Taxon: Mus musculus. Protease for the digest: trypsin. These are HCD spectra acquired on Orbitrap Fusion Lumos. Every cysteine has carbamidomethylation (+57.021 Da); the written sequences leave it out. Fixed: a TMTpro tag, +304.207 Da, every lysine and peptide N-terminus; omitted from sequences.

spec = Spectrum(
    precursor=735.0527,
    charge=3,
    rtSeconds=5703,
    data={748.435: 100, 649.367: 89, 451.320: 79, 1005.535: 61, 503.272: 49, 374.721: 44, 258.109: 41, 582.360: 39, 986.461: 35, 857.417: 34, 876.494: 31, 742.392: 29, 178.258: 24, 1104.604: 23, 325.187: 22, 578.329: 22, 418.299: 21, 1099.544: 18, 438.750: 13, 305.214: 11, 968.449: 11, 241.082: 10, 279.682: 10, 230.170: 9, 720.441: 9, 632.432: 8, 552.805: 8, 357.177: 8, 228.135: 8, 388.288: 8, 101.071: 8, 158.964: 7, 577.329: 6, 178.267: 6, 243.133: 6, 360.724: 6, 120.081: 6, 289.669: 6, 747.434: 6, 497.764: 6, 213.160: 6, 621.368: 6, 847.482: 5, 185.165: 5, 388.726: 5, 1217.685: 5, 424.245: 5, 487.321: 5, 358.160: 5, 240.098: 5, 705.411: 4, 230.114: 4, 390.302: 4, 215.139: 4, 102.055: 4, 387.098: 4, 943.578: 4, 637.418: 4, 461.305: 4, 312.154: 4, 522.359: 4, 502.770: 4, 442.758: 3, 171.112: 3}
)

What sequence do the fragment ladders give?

A precursor at m/z 735.0527 with charge 3+ means a neutral mass of 2202.136 Da.

In the y series, reading runs from the C-terminus and begins at water plus a proton (19.018):
y1 451.320: +432.302 = K(+304.21)
y2 582.360: +131.040 = M
y3 742.392: +160.032 = C(+57.02)
y4 857.417: +115.025 = D
y5 986.461: +129.044 = E
y6 1099.544: +113.083 = L/I
The gap from the last y ion to the whole peptide (MH+) is 1103.60, which corresponds to an unresolved gap

In the b series, reading runs from the N-terminus and begins at a proton (1.007):
b1 418.299: +417.292 = L/I with the terminal +304.21
b2 578.329: +160.030 = C(+57.02)
b3 649.367: +71.038 = A
b4 748.435: +99.068 = V
b5 876.494: +128.059 = Q
b6 1005.535: +129.041 = E
b7 1104.604: +99.069 = V
b8 1217.685: +113.081 = L/I

Spectrum assigned to ICAVQEVIEDCMK (calc. 2202.134 Da). The steps do not tell L from I, so the letters chosen there are not shown by the ladders.

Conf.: near certain, 99%
Peak assignments: 451.320 [y1], 582.360 [y2], 742.392 [y3], 857.417 [y4], 986.461 [y5], 1099.544 [y6], 418.299 [b1], 578.329 [b2], 649.367 [b3], 748.435 [b4], 876.494 [b5], 1005.535 [b6], 1104.604 [b7], 1217.685 [b8], 968.449 [y5-H2O], 390.302 [a1], 621.368 [a3], 720.441 [a4], 171.112 [int AV], 185.165 [int VI-CO], 213.160 [int VI], 215.139 [int IE-CO], 228.135 [int VQ], 230.114 [int QE-CO], 240.098 [int QE-H2O], 243.133 [int IE], 258.109 [int QE], 357.177 [int VQE], 358.160 [int IED], 101.071 [imm(Q)], 102.055 [imm(E)], 305.214 [tag ion]